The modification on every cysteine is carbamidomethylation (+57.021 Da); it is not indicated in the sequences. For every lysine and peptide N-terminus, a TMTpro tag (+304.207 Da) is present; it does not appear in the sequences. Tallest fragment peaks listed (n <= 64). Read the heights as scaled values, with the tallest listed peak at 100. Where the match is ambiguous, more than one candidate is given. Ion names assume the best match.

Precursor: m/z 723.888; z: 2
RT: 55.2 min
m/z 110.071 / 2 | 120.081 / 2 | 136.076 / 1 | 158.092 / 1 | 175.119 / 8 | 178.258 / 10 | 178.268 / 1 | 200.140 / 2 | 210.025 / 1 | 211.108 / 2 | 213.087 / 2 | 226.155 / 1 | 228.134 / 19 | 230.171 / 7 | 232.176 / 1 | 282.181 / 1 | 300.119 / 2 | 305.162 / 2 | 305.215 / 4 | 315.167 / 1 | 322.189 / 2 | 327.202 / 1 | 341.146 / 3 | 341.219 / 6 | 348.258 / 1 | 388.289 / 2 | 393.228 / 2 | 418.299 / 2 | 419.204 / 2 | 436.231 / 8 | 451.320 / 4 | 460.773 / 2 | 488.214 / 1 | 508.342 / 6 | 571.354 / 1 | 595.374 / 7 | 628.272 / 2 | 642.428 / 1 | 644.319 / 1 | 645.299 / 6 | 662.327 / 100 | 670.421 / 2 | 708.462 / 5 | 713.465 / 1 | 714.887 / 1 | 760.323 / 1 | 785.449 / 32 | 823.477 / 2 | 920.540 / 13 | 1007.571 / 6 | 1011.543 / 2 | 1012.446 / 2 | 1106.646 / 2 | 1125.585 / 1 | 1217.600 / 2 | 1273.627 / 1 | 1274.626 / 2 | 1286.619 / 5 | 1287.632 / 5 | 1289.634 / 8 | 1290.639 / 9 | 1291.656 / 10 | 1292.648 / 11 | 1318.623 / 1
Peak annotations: 110.071 is immonium H | 120.081 is immonium F | 158.092 is y1-NH3 | 175.119 is y1 | 213.087 is int DP | 305.162 is y2-NH3 | 305.215 is intact tag | 322.189 is y2 | 341.146 is int PEN | 393.228 is b4++ | 418.299 is b1 | 419.204 is y3-NH3 | 436.231 is y3 | 488.214 is int PENF | 571.354 is b2 | 642.428 is a3 | 644.319 is y5-H2O | 645.299 is y5-NH3 | 662.327 is y5 | 670.421 is b3 | 714.887 is prec-H2O++ | 760.323 is y6-NH3 | 785.449 is b4 | 1011.543 is b6 | 1012.446 is y8-NH3 | 1125.585 is b7
What it could be:
  LH[+15.9949]VDPENFR (90%)
Molecular formula: C58[13C]7H100N16[15N]2O19; Intensity explained: 54%; Cleavages seen: 7 of 8; Observed mass: 1445.761 Da

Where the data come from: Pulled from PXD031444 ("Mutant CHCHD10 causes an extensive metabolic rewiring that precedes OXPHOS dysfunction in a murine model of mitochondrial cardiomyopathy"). Material from Mus musculus was analysed. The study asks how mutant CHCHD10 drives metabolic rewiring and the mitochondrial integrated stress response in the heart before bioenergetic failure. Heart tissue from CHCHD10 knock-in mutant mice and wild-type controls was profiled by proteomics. Sample details: material: heart. Proteolytic enzyme: trypsin. Setup: Orbitrap Fusion Lumos, HCD.